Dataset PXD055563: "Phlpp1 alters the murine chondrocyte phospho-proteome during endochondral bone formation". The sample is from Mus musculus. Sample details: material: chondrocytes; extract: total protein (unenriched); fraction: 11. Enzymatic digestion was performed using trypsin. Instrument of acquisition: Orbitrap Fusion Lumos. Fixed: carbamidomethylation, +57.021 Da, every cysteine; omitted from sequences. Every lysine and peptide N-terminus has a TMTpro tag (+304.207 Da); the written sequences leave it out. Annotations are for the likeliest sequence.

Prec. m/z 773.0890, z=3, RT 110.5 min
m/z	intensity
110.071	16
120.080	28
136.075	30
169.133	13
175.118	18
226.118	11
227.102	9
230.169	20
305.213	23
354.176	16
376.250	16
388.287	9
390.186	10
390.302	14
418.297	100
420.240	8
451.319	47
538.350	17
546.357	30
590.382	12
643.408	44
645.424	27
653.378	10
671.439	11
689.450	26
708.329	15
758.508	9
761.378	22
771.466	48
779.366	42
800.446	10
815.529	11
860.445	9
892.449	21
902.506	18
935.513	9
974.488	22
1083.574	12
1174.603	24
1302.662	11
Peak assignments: y1+ (175.118), whole tag (305.213), int(PQQ) (354.176), a1+ (390.302), b1+ (418.297), b3+ (643.408), y6+ (761.378), b4+ (771.466), y7+ (860.445), b5+ (902.506), y8+ (974.488), y10+ (1174.603), y11+ (1302.662)
Top candidate: LPQQMLQSLNVSEELQR
Confidence in the match: very high
Matched intensity: 44%
Bonds covered: 10 of 16
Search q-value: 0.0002
Protein match: Cullin-7 (Cul7, Q8VE73)
Residues: 1279-1295
Precursor neutral mass: 2316.245 Da